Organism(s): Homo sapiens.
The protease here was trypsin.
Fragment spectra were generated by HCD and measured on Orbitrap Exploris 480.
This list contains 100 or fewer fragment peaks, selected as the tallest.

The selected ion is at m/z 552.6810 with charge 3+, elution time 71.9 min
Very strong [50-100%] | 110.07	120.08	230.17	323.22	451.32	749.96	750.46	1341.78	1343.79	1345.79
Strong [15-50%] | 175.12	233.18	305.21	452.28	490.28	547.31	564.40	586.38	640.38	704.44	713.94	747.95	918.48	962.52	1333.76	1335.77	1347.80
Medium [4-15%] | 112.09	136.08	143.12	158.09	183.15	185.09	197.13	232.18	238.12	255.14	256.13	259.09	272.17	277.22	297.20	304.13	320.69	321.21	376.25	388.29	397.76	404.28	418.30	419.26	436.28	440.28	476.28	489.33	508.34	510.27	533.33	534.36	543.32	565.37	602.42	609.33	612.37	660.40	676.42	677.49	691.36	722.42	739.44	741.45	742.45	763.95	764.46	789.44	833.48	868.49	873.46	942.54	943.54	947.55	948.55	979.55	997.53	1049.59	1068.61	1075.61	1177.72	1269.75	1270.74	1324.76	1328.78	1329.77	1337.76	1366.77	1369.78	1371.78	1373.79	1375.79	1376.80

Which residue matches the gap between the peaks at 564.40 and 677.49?
Gap of 113.09 observed, consistent with residue mass 113.08 for leucine or isoleucine (L/I).

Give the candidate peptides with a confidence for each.
(tmtpro)-FIRQ(deam)EIIK(tmtpro) (0.99)

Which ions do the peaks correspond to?
Imm-R-NH3 (112.09), Imm-F (120.08), whole tag (305.21), y1 (451.32), b1 (452.28), b5^2 (490.28), y2 (564.40), b2 (565.37), y3 (677.49), b3-NH3 (704.44), b4-NH3 (833.48), b5-NH3 (962.52), b5 (979.55), b6-NH3 (1075.61)

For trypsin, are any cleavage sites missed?
Yes, 1: after R3.

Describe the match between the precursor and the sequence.
Referenced to the computed m/z of 552.6829, the error is -3.3 ppm.

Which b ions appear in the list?
b1, b2 and b5.

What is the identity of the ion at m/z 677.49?
The identity of the m/z 677.49 peak is y3: the last 3 residues (IIK), charge 1+.